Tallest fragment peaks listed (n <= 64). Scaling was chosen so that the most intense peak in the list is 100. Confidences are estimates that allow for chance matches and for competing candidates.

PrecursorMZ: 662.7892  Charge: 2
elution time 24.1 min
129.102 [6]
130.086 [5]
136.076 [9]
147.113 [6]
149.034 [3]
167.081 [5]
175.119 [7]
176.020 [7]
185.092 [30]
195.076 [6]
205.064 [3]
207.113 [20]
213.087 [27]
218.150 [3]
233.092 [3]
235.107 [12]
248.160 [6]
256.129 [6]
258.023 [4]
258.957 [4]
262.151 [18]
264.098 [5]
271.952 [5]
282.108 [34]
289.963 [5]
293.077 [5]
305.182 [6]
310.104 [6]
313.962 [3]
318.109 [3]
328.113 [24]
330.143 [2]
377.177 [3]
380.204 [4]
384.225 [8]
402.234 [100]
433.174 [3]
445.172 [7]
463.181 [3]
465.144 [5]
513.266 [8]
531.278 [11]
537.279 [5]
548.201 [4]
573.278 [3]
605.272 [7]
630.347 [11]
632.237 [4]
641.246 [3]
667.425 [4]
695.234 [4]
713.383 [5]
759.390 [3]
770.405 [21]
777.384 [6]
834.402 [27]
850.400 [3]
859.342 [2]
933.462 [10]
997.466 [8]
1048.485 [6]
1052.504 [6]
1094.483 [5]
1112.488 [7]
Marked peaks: y1-H2O at 129.102, y1-NH3 at 130.086, Y immonium at 136.076, y1 at 147.113, a2 at 185.092, b2-H2O at 195.076, internal GM[+15.9949] at 205.064, b2 at 213.087, y2 at 248.160, internal PGT at 256.129, y3 at 305.182, b3-H2O at 310.104, b3 at 328.113, y4-H2O at 384.225, y4 at 402.234, internal PN[+0.9840]YG at 433.174, y5-H2O at 513.266, y5 at 531.278, b5 at 548.201, y11-CH4SO 2+ at 573.278, y11 2+ at 605.272, y6 at 630.347, b6 at 695.234, y7-CH4SO at 713.383, y8-CH4SO at 770.405, y7 at 777.384, y8 at 834.402, b8-CH4SO at 859.342, y9-CH4SO at 933.462, y9 at 997.466, y10-H2O at 1094.483, y10 at 1112.488
Candidates:
1. DPN[+0.9840]YGM[+15.9949]VEPGTK	high, 99%
Chemical formula: C56H85N13O22S
Theoretical neutral mass: 1323.5653 Da
Matched intensity: 66%
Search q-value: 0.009
Measured neutral mass: 1323.564 Da

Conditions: The study's record names Naja mossambica and Naja nigricincta nigricincta. Proteomic identification of the crude venoms of two southern African spitting cobras, Naja mossambica and Naja nigricincta nigricincta. Venoms were analysed after silver-stained or unstained SDS-PAGE with in-gel digestion, after acetonitrile precipitation with in-solution digestion, or without digestion; unstained gel samples were re-run with precursor exclusion lists to increase identifications. Sample details: material: venom; extract: unstained SDS-PAGE, in-gel trypsin digestion; method: DDA re-run with precursor exclusion list. Digested with trypsin.